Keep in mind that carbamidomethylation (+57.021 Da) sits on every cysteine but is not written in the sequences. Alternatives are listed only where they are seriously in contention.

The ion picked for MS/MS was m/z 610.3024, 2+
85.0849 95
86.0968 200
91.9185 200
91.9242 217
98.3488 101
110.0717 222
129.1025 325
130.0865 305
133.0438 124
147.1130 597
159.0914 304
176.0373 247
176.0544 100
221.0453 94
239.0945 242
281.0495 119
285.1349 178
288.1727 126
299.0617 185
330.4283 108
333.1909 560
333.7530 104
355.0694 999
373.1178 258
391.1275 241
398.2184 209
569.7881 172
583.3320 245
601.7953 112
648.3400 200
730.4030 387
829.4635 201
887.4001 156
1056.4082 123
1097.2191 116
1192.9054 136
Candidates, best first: {"[Formyl]-M[Oxidation]NTVFHIWK": "90%"}
Mods: formylation on the N-terminus and oxidation on M1; Formula: C57H82N14O14S; Mass error: +3.8 ppm; Backbone bonds with an ion: 6 of 8; From protein: Protein NipSnap homolog 3A (NIPSNAP3A, Q9UFN0); Residues: 81-89; Observed mass: 1218.590 Da; Residues whose order the peaks leave open: N2-T3, H6-I7
Fragment ions: 147.1130 y1, 333.1909 y2, 583.3320 y4, 730.4030 y5, 829.4635 y6, 176.0373 b1, 391.1275 b3, 887.4001 b7, 129.1025 y1-H2O, 130.0865 y1-NH3, 373.1178 b3-H2O, 285.1349 internal FH, 398.2184 internal FHI, 86.0968 imm. L/I, 110.0717 imm. H, 159.0914 imm. W

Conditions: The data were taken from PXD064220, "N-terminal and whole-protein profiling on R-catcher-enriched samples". The origin of the sample is Homo sapiens. Recorded for this sample: material: cell line lysate, R-catcher-enriched proteins; treatment: R-catcher pull-down (N-terminal arginylation binder); extract: whole-protein tryptic digest, high-pH RPLC fractionated; fraction: high-pH fraction 04. The peptides come from proteins digested with trypsin. Which instrument and fragmentation? Q Exactive and HCD.